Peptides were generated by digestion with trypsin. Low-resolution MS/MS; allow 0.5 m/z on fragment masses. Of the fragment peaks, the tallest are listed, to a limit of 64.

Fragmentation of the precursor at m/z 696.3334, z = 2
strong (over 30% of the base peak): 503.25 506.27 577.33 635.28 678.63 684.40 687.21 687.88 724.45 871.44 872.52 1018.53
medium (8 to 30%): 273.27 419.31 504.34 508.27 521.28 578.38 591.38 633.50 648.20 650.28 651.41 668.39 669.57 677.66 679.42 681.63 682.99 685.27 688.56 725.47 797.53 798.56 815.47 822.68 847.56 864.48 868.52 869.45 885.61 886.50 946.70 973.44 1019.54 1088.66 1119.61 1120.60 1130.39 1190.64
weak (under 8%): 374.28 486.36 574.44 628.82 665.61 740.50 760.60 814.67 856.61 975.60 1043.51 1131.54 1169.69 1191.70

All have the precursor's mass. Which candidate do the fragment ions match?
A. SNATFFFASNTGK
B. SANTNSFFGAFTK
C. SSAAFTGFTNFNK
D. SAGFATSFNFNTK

A: SNATFFFASNTGK.

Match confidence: 99%
Peak annotations: 273.27 = b3 | 374.28 = b4 | 419.31 = y4 | 503.25 = b5-H2O | 506.27 = y5 | 521.28 = b5 | 577.33 = y6 | 578.38 = y6 M+1 | 650.28 = b6-H2O | 651.41 = b6-NH3 | 668.39 = b6 | 669.57 = b6 M+1 | 687.21 = parent-H2O++ | 724.45 = y7 | 725.47 = y7 M+1 | 815.47 = b7 | 868.52 = b8-H2O | 869.45 = b8-NH3 | 871.44 = y8 | 872.52 = y8 M+1 | 973.44 = b9 | 1018.53 = y9 | 1019.54 = y9 M+1 | 1119.61 = y10 | 1120.60 = y10 M+1 | 1190.64 = y11 | 1191.70 = y11 M+1